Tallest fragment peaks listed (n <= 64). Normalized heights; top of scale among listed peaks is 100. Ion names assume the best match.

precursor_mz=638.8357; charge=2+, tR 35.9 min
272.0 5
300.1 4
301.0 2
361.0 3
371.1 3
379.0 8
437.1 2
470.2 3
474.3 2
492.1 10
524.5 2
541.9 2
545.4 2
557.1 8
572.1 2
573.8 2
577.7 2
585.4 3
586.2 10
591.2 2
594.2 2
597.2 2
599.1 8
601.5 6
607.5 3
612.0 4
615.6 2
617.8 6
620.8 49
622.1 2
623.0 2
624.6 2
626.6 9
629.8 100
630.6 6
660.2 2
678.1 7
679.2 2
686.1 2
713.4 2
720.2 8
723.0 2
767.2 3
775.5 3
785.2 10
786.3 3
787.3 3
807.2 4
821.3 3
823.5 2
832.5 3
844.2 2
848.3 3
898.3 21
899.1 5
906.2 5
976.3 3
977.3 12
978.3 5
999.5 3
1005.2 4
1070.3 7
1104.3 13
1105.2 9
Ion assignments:
379.0: y4
492.1: y5 +I
591.2: y6 +V
678.1: y7 +S
807.2: y8 +E
599.1: b5
686.1: b6 +S
785.2: b7 +V
898.3: b8 +I
999.5: b9 +T
1070.3: b10 +A
361.0: y4-H2O
660.2: y7-H2O
767.2: b7-H2O
629.8: p-H2O^2
679.2: y7 13C
786.3: b7 13C
899.1: b8 13C
Best hit: LDQIESVITATS
Match probability: 0.99
Elemental formula: C54H93N13O22
Matched intensity: 46%
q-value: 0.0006
Source protein: Inter-alpha-trypsin inhibitor heavy chain H2 (ITIH2, P19823)
Location: 538-549
Protein's organism: Homo sapiens
Observed mass: 1275.657 Da
Residues the ladder does not order: L1-I4, T11-S12

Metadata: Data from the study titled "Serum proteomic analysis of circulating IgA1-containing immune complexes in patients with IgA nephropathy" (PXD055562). Species of origin: Homo sapiens. Sample details: material: blood serum; extract: monomeric IgA1 fraction. The enzyme used for digestion was trypsin. Instrument = LTQ Orbitrap Velos. Fragments were measured at unit resolution, so match them within 0.5 m/z.